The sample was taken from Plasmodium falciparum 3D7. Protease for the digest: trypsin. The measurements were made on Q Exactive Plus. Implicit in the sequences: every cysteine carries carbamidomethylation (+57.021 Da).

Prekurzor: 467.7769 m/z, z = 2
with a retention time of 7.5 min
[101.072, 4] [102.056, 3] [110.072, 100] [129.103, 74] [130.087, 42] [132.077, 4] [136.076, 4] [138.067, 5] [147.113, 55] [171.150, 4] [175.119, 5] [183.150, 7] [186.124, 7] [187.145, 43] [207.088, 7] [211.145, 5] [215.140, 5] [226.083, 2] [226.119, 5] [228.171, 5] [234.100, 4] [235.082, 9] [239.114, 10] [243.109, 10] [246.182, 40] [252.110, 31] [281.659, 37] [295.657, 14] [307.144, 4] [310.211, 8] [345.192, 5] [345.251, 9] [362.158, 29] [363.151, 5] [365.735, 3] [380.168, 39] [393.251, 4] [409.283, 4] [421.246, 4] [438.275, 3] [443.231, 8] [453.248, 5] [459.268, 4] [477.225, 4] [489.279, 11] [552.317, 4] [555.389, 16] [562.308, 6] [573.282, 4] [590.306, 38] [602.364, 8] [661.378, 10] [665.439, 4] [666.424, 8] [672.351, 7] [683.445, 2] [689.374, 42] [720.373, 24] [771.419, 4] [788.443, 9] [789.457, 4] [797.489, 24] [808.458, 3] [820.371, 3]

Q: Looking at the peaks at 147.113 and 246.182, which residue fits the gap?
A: The distance between the peaks is 99.069, which fits the residue mass of valine (V), 99.068.

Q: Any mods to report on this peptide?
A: Modifications to report: none.

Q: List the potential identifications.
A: HNQPIVVK
Confidence in the match: 99%
Competing matches: none found

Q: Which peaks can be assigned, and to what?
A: 110.072 (imm(H)), 129.103 (y1-18), 147.113 (y1), 689.374 (b6), 130.087 (y1-17), 246.182 (y2), 380.168 (b3), 590.306 (b5), 252.110 (b2), 362.158 (b3-18), 797.489 (y7), 555.389 (y5), 295.657 (b5^2), 239.114 (b4^2), 243.109 (NQ internal), 661.378 (a6), 345.251 (y3), 235.082 (b2-17), 788.443 (b7), 666.424 (y6-17), 310.211 (PIV internal), 672.351 (b6-17), 183.150 (PI-28 internal), 562.308 (a5), 226.119 (QP internal), 228.171 (y2-18), 453.248 (NQPI internal), 345.192 (b6^2), 211.145 (PI internal), 459.268 (precursor-17^2), 477.225 (b4), 573.282 (b5-17), 101.072 (imm(Q)), 234.100 (b2-18), 409.283 (PIVV internal), 771.419 (b7-17), 438.275 (QPIV internal), 683.445 (y6)

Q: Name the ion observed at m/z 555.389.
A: m/z 555.389 is identified as y5, representing the last 5 residues (PIVVK), charge 1+.

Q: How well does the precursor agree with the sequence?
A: The calculated m/z is 467.7771, so the error is -0.4 ppm.

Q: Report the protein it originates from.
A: 60S ribosomal protein L27a, putative (PF3D7_0618300, C6KT23), residues 118 to 125.

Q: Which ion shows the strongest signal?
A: m/z 110.072 = imm(H); the immonium ion of histidine.